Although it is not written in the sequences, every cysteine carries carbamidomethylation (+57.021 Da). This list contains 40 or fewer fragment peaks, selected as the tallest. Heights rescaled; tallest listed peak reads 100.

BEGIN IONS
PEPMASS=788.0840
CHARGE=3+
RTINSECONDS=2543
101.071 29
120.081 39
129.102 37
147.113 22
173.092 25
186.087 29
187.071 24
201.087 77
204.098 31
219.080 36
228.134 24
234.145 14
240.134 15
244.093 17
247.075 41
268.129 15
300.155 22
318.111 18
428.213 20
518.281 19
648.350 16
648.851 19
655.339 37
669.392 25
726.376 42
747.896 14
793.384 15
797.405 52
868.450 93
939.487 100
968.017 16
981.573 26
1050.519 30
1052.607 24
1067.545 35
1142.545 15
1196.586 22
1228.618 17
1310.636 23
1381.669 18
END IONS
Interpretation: AEVQKLQALANEQAAAAHELEK
Certainty: high
Not ruled out: nothing close
Formula: C101H168N30O35 | Calculated monoisotopic mass: 2361.2288 Da | Mass error: +0.6 ppm | Share of listed intensity explained: 72% | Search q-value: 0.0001 | Protein match: Kinectin (KTN1, Q86UP2) | Protein positions: 649-670 | Precursor neutral mass: 2361.230 Da
Explained peaks:
147.11 y1
518.28 y4
655.34 y5
726.38 y6
868.45 y8
939.49 y9
1067.55 y10
1196.59 y11
1310.64 y12
1381.67 y13
968.02 y18²⁺
201.09 b2
300.16 b3
428.21 b4
669.39 b6
981.57 b9
1052.61 b10
648.35 b12²⁺
747.90 b14²⁺
129.10 y1-H2O
1050.52 y10-NH3
173.09 a2
186.09 internal AN
228.13 internal VQ
244.09 internal NE
101.07 immonium Q
648.85 b12²⁺+i

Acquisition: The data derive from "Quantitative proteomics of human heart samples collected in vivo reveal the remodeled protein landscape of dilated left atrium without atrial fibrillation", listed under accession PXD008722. The analysed material came from Homo sapiens. Sample conditions: material: right atrium biopsy; clinical group: mitral valve regurgitation; fraction: 8. Protease for the digest: trypsin. MS2 spectra: HCD, acquired on Q Exactive.